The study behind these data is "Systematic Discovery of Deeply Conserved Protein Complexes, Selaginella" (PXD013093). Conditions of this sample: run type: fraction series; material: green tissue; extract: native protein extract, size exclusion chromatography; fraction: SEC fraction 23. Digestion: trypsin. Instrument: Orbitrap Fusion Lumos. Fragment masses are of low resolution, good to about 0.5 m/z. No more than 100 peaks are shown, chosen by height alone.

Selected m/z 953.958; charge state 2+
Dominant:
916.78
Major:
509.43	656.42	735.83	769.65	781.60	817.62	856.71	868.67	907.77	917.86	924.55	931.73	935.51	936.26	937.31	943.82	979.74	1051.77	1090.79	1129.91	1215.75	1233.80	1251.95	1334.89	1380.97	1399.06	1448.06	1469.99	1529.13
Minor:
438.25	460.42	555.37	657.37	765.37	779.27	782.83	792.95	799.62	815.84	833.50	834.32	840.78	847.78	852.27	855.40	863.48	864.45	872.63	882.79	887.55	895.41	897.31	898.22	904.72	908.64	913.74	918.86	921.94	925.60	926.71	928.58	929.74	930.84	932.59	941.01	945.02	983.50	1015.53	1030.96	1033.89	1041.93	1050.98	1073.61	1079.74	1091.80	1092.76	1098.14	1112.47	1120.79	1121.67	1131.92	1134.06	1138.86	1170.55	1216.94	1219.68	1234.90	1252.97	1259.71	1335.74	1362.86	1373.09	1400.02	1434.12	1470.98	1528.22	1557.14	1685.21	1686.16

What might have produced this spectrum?
TASTVIDEFSSLFASQFG, probability 99%

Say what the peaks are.
509.43 -> y5, 656.42 -> y6, 769.65 -> y7, 856.71 -> y8, 943.82 -> y9, 1090.79 -> y10, 1219.68 -> y11, 1334.89 -> y12, 1448.06 -> y13, 460.42 -> b5, 817.62 -> b8, 1051.77 -> b10, 1138.86 -> b11, 1251.95 -> b12, 1399.06 -> b13, 1469.99 -> b14, 799.62 -> b8-H2O, 1120.79 -> b11-H2O, 1233.80 -> b12-H2O, 1380.97 -> b13-H2O, 657.37 -> y6 13C, 1091.80 -> y10 13C, 1121.67 -> b11-H2O 13C, 1234.90 -> b12-H2O 13C, 1252.97 -> b12 13C, 1335.74 -> y12 13C, 1400.02 -> b13 13C, 1470.98 -> b14 13C

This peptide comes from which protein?
Thioredoxin-like fold domain-containing protein (SELMODRAFT_271243, D8S2K1), residues 132 to 149; number of other genes with the same peptide: 1.

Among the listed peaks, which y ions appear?
y5, y6, y7, y8, y9, y10, y11, y12 and y13.

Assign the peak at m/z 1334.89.
The annotation at m/z 1334.89 is y12, which stands for the last 12 residues (DEFSSLFASQFG), charge 1+.